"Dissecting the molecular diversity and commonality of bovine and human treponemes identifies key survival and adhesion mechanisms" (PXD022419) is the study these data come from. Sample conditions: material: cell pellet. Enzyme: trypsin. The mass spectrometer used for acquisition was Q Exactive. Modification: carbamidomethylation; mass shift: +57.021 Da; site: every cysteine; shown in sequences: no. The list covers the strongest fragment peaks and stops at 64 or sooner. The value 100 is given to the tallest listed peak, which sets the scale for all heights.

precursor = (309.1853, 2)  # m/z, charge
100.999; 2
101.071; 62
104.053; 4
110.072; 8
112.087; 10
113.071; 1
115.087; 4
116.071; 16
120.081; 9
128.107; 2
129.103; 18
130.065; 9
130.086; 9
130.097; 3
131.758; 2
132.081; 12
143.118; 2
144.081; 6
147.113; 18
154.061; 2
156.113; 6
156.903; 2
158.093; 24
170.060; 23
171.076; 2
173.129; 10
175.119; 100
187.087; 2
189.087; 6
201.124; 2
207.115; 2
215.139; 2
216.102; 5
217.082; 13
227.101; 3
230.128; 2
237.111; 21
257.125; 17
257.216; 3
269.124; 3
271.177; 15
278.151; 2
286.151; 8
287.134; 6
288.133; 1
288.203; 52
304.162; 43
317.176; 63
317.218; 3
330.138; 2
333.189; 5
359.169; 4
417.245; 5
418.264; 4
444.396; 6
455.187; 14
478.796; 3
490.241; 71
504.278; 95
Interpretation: LSVGGGK (prob. 0.75); alternatively none of these (prob. 0.25)
Annotation:
  147.11 y1 +K
  417.25 y5
  504.28 y6 +S
  201.12 b2 +LS
  129.10 y1-H2O
  130.09 y1-NH3
  173.13 a2